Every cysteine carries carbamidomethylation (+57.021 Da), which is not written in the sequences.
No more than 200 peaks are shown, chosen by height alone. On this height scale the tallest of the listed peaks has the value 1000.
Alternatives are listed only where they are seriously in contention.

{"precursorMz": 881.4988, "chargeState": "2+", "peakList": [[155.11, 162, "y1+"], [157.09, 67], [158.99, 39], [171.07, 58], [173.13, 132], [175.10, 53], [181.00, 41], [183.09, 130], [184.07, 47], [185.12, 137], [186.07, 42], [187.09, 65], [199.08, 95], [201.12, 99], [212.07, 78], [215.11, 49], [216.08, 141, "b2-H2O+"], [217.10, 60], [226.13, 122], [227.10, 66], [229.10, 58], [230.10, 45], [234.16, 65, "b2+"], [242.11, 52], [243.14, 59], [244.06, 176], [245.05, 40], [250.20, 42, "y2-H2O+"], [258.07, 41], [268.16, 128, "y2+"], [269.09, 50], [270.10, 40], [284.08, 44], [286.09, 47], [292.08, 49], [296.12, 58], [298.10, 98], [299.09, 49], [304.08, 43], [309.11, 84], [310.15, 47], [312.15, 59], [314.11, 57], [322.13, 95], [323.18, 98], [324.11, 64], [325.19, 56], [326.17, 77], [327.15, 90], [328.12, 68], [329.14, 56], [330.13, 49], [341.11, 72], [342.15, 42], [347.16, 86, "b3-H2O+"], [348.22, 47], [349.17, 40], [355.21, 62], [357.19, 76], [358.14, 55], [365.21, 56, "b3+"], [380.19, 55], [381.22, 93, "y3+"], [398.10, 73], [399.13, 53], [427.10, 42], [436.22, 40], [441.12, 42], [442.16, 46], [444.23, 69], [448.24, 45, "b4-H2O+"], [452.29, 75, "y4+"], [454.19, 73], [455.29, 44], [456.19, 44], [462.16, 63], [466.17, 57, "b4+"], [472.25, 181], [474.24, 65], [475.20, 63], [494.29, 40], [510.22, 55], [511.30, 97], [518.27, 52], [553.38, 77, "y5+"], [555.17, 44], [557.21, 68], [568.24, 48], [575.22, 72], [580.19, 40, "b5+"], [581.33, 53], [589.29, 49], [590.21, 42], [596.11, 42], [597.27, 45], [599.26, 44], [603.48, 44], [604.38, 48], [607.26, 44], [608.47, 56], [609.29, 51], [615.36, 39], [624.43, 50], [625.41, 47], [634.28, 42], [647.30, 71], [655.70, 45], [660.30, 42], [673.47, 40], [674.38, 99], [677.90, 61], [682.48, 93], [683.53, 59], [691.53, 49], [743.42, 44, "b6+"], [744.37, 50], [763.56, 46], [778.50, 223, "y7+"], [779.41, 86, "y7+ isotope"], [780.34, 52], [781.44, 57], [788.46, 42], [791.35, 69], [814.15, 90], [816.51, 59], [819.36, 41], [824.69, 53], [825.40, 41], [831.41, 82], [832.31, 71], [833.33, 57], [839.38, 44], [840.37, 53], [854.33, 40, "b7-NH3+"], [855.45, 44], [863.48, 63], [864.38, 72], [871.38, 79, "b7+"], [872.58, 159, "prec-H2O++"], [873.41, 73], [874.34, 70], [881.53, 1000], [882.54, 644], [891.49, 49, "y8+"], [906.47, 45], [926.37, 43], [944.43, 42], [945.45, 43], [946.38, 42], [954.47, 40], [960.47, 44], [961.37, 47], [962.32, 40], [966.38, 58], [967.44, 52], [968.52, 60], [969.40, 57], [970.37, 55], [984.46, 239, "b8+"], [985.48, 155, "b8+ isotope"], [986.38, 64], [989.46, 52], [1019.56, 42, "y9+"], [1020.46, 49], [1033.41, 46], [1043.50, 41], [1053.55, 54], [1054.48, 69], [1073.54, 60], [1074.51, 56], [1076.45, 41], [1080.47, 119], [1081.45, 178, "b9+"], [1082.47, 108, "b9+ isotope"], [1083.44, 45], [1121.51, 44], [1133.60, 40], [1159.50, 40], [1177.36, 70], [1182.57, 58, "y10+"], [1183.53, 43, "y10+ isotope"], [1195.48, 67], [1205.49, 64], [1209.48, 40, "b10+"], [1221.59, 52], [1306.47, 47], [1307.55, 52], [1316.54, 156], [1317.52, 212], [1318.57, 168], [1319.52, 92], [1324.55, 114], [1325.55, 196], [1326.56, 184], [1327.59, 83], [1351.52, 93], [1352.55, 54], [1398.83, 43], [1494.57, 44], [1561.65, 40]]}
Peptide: K(+8.01)PMTNYQIPQTALLK(+8.01), probability 99%
Modifications: a heavy SILAC label on K1 and a heavy SILAC label on K15
Molecular formula: C67[13C]12H132N16[15N]4O22S
Calculated monoisotopic mass: 1760.9830 Da
Intensity explained: 17%
Bond coverage: 13 of 14
From protein: Vacuolar protein sorting-associated protein 52 homolog (VPS52, Q8N1B4)
Location: 251-265
Observed mass: 1760.983 Da

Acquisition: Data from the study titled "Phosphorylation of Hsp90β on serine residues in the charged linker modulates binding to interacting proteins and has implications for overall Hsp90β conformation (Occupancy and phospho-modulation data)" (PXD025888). Sample origin: Homo sapiens. Which instrument? Orbitrap Fusion. Expect fragment mass errors of up to 0.5 m/z.